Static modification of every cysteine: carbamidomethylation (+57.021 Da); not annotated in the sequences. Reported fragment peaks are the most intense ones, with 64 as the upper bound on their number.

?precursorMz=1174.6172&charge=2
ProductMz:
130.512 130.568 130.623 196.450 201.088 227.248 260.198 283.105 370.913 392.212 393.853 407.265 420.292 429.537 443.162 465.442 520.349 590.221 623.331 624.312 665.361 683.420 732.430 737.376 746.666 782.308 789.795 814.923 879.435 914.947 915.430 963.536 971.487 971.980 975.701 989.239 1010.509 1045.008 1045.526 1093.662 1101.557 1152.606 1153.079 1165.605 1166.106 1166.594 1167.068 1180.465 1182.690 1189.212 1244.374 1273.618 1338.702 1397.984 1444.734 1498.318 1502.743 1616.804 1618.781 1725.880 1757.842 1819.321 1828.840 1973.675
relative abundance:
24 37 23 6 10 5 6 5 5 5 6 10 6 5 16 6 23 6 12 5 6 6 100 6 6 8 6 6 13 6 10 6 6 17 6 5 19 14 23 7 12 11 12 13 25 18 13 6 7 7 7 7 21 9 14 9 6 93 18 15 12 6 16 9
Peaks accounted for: 260.198 -> y2 +LK | 407.265 -> y3 +F | 520.349 -> y4 +L | 732.430 -> y6 +PD | 1010.509 -> y8 +YD | 1725.880 -> y14 | 623.331 -> b5 | 963.536 -> b8 +LNI | 1338.702 -> b11 +LFD | 1616.804 -> b13 +YD | 914.947 -> b15 2+ +PD | 971.487 -> b16 2+ +L | 1045.008 -> b17 2+ +F | 1101.557 -> b18 2+ +L | 1165.605 -> parent-H2O 2+ | 1166.106 -> parent-NH3 2+
Best hit: THRLDLNILFDYDPDLFLK (prob. 0.90)
Modified residues: none
Calculated mass: 2347.2212 Da
Precursor error: -0.6 ppm
Matched intensity: 44%
Cleavages seen: 8 of 18
Protein match: Elongator complex protein 1 (elp1, O59704)
Residues: 697-715
Organism: Schizosaccharomyces pombe
Neutral mass: 2347.220 Da
Order taken from the database: T1-D5, L6-I8, L9-D11, Y12-D13, P14-D15

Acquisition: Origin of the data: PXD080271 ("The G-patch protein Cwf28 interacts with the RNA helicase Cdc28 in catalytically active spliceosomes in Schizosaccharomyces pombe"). This sample is of Schizosaccharomyces pombe origin. Recorded for this sample: strain: h- cwf28-TAP::KanMX4; genotype: Cwf28 C-terminally TAP-tagged; material: tandem affinity purification eluate from cells; treatment: bait: Cwf28-TAP; medium: YE + 5S, 32 °C; extract: tandem affinity purification, tryptic digest. Protein digestion was performed with trypsin. Data were collected with HCD fragmentation on LTQ Orbitrap Elite.